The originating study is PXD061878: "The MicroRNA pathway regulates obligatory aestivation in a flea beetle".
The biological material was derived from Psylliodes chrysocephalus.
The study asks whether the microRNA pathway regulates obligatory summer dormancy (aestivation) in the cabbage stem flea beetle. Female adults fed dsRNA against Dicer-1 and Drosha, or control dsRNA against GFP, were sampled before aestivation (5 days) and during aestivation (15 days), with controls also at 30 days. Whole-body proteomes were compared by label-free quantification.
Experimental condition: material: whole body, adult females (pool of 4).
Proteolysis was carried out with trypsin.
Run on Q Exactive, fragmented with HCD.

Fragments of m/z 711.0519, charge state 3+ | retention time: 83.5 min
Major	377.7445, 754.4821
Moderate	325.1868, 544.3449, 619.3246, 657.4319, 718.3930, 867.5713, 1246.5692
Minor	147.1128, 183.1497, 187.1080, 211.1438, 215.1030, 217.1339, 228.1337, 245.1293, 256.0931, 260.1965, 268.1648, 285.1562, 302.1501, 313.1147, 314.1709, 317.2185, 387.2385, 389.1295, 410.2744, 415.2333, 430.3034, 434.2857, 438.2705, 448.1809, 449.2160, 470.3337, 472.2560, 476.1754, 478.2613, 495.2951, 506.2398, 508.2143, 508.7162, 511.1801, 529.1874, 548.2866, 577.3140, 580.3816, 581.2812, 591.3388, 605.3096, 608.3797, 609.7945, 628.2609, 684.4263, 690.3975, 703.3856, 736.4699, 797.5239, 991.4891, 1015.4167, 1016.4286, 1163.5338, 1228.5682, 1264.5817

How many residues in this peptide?
Peptide length = 21 residues.

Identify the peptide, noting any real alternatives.
LGPFGFVGTDDGTIPLNLGLK [99%]

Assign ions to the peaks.
y1 147.1128
y2 260.1965
y3 317.2185
y4 430.3034
y5 544.3449
y6 657.4319
y7 754.4821
y7^2 377.7445
y8 867.5713
y8^2 434.2857
b3 268.1648
b4 415.2333
b5 472.2560
b6 619.3246
b7 718.3930
b10 991.4891
b12 1163.5338
b13 1264.5817
b13-18 1246.5692
a4 387.2385
a7 690.3975
internal IP-28 183.1497
internal IP 211.1438
internal PF-28 217.1339
internal LN 228.1337
internal PF 245.1293
internal NLG 285.1562
internal GPF 302.1501
internal PLN 325.1868
internal GTDD 389.1295
internal IPLN 438.2705
internal PFGF 449.2160
internal PLNLG 495.2951
internal PFGFV 548.2866
internal PFGFVG 605.3096
internal PLNLGL 608.3797